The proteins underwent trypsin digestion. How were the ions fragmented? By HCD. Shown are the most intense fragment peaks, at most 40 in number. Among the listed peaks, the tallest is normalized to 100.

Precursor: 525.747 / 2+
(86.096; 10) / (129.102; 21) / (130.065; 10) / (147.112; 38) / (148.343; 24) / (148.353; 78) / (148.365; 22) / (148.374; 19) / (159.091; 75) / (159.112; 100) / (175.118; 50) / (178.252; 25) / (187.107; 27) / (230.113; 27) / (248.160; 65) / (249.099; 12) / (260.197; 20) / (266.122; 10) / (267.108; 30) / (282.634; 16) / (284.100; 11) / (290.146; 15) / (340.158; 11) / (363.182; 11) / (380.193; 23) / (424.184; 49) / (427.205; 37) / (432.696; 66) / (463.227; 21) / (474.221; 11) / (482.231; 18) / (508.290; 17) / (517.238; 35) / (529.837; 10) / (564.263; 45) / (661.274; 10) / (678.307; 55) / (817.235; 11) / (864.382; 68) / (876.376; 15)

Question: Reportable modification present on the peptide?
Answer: Nope.

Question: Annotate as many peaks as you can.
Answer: {"y1": 175.118, "y2": 290.146, "y3": 427.205, "y4": 564.263, "y4(2+)": 282.634, "y5": 678.307, "y6": 864.382, "y6(2+)": 432.696, "y7(2+)": 482.231, "b2": 187.107, "b7": 876.376, "y5-17": 661.274, "y6-17(2+)": 424.184, "a2": 159.112, "p-17(2+)": 517.238, "Imm-W": 159.091}

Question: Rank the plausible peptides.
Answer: SVWNHHDR, 0.99

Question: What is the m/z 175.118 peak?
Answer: Identity of m/z 175.118: y1 - the last residue (R), charge 1+.

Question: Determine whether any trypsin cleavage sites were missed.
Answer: None present.